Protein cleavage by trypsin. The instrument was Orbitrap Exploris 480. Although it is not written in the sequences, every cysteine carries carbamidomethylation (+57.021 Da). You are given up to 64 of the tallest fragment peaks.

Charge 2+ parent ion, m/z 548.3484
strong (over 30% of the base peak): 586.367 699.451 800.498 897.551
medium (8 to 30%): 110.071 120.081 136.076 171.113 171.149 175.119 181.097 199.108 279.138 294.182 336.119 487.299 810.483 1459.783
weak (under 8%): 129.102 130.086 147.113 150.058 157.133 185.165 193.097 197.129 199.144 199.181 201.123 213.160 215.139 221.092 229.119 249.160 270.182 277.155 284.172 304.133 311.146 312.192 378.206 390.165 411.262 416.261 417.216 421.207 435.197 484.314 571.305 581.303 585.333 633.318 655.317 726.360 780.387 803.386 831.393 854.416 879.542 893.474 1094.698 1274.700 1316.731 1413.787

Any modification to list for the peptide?
No, nothing to report.

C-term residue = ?
Residue: arginine (R).

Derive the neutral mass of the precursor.
That works out to 1094.682 Da: (m/z − 1.00728) × 2.

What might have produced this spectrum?
VVPTIVALQR - almost certain

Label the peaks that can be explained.
897.55 → y8
699.45 → y6
586.37 → y5
800.50 → y7
487.30 → y4
171.15 → a2
199.11 → internal PT
171.11 → internal VA
175.12 → y1
294.18 → internal PTI-H2O
181.10 → internal PT-H2O
312.19 → internal PTI
199.14 → b2
416.26 → y3
215.14 → internal TI
185.17 → internal IV-CO
411.26 → internal VPTI
879.54 → y8-H2O
197.13 → internal VP
213.16 → internal IV

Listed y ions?
y1, y3, y4, y5, y6, y7 and y8.

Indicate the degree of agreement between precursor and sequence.
The theoretical m/z is 548.3479, which gives an error of +1.0 ppm.

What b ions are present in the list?
b2.

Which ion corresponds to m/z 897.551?
The signal at m/z 897.551 corresponds to y8, namely the last 8 residues (PTIVALQR), charge 1+.